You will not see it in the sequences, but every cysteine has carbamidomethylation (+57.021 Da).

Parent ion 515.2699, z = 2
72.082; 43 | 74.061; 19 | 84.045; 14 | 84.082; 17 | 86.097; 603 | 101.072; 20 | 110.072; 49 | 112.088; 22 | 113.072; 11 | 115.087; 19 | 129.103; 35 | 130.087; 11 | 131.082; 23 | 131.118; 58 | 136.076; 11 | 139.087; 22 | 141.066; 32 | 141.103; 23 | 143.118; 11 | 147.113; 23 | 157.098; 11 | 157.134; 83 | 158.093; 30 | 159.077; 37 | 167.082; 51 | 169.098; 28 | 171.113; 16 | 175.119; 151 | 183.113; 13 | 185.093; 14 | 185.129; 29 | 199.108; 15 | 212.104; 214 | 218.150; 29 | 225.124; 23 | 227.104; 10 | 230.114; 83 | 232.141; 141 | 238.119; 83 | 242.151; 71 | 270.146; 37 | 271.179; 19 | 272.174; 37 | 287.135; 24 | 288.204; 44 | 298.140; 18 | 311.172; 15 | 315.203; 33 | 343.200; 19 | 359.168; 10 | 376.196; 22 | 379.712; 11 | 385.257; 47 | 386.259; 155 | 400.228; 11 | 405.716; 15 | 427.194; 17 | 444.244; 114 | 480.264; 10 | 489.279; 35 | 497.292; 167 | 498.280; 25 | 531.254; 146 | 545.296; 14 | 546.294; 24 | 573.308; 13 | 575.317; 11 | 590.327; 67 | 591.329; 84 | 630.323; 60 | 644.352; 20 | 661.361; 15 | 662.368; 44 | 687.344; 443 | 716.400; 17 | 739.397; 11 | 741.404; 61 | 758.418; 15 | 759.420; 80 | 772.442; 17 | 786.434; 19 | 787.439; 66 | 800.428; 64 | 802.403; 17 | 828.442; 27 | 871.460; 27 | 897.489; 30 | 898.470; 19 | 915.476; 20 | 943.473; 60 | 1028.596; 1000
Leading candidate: ASAIGVSPDGR
Confidence: 99%
Mods: none
Molecular formula: C42H72N14O16
Calculated monoisotopic mass: 1028.5251 Da
Precursor error: +0.2 ppm
Explained intensity: 41%
Bond coverage: 7 of 10
Precursor neutral mass: 1028.525 Da
Order not shown by the fragments: A1-S2, S7-D9
Labelled peaks:
y1: 175.119
y2: 232.141
y5: 531.254
y6: 630.323
y7: 687.344
y8: 800.428
y9: 871.460
b2: 159.077
b3: 230.114
b4: 343.200
y1-NH3: 158.093
y4-NH3: 427.194
b2-H2O: 141.066
b3-H2O: 212.104
a2: 131.082
a4: 315.203
internal AIG: 242.151
immonium V: 72.082
immonium L/I: 86.097
immonium R-NH3: 112.088

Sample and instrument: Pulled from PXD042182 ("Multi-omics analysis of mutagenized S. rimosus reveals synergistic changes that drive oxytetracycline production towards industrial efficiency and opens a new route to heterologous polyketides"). Sample: Streptomyces rimosus subsp. rimosus. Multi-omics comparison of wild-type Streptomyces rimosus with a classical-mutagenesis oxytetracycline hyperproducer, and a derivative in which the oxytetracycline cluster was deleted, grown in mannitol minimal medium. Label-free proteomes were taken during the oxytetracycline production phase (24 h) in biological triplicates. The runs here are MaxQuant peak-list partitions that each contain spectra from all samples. Sample conditions: material: cells. Proteins were digested with trypsin. Instrument used: Q Exactive HF. Note that fragments of known charge are reported as if singly charged.